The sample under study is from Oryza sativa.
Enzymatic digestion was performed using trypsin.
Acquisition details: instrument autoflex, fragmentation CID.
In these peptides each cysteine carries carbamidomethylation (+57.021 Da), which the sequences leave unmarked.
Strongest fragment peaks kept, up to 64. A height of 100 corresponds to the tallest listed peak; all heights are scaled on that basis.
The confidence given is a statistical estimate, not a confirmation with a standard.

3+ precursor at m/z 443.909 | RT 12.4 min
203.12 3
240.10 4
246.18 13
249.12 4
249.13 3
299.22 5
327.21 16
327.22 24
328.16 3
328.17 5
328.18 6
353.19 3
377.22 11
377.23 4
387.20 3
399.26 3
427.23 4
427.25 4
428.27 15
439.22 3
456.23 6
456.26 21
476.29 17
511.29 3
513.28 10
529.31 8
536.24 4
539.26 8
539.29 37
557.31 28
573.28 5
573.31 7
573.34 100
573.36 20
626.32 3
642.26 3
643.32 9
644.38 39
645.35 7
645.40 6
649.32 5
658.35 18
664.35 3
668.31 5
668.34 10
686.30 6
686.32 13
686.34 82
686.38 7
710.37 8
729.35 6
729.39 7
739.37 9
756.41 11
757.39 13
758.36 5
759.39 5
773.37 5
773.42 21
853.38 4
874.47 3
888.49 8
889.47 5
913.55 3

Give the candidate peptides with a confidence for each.
RAVETEAPVMVK [99%]

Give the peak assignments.
246.18 y2, 299.22 a3, 327.21 b3, 377.22 y3, 439.22 b4-NH3, 456.26 b4, 476.29 y4, 529.31 a5, 539.29 b5-H2O, 557.31 b5, 573.34 y5, 644.38 y6, 658.35 a6, 668.34 b6-H2O, 686.34 b6, 739.37 b7-H2O, 757.39 b7, 773.42 y7, 874.47 y8